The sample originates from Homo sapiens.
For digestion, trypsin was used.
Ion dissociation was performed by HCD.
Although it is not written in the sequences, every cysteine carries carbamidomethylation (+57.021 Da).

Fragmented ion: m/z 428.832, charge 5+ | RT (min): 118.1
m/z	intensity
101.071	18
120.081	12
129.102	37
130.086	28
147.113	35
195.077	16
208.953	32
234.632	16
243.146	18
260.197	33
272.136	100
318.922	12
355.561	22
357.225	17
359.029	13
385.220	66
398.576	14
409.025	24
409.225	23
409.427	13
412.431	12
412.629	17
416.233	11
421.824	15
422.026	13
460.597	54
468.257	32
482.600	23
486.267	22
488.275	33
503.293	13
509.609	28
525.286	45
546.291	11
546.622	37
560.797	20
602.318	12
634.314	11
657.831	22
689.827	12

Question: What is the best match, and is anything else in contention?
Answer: RDLTQM[+15.9949]ADELRRHLELK - 99%

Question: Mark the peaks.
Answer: 272.14 = b2 | 385.22 = b3 | 460.60 = y11^3+ | 129.10 = y1-H2O | 147.11 = y1 | 260.20 = y2 | 468.26 = b4-H2O | 509.61 = y12^3+ | 130.09 = y1-NH3 | 486.27 = b4 | 355.56 = y8^3+ | 101.07 = immonium Q | 357.23 = a3 | 234.63 = b4-H2O^2+ | 398.58 = y9^3+

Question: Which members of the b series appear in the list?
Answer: b2, b3 and b4.